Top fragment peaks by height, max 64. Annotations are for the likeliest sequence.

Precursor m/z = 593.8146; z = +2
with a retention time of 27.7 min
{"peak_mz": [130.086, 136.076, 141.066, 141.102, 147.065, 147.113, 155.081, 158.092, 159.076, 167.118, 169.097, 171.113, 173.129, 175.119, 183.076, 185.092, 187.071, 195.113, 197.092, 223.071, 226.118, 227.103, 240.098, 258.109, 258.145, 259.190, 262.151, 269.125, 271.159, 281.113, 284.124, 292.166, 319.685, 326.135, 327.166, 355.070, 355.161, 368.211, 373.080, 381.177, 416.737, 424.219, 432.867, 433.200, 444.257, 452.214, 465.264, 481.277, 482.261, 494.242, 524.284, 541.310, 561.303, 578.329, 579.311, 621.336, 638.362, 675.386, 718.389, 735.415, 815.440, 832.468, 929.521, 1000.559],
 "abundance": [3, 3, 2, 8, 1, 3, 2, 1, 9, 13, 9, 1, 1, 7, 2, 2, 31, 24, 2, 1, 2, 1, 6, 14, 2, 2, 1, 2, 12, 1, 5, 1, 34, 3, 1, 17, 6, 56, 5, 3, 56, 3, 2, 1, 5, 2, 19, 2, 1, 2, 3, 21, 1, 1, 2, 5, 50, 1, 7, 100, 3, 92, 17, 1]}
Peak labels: 141.102 int(AP-CO), 158.092 y1-NH3, 159.076 a2, 167.118 int(PP-CO), 169.097 int(AP), 175.119 y1, 187.071 b2, 195.113 int(PP), 240.098 b3-H2O, 258.109 b3, 292.166 int(PPP), 319.685 y6++, 327.166 a4, 355.161 b4, 368.211 y7++, 416.737 y8++, 424.219 a5, 444.257 y4, 452.214 b5, 465.264 y9++, 524.284 y5-NH3, 541.310 y5, 561.303 int(PPPPTA), 621.336 y6-NH3, 638.362 y6, 718.389 y7-NH3, 735.415 y7, 815.440 y8-NH3, 832.468 y8, 929.521 y9, 1000.559 y10
Interpretation: GEAPPPPPPTAR, near certain, 99%
PTMs: none
Chemical formula: C53H83N15O16
Theoretical neutral mass: 1185.6142 Da
Precursor mass error: +0.4 ppm
Intensity explained: 87%
Bonds covered: 8 of 11
Protein match: Homeobox protein ARX (ARX, Q96QS3)
Position in protein: 123-134
Protein's organism: Homo sapiens
Precursor neutral mass: 1185.615 Da
Order not fixed by the main ion series: G1-E2, P9-A11

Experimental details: The sample was obtained from Homo sapiens. Sample details: clinical group: histologically normal; time: fetal; material: ovary; extract: SDS-PAGE gel protein fractionation; method: gel fractionation, LTQ Orbitrap Velos; fraction: 10. Digestion protease: trypsin. Peptides were fragmented with HCD.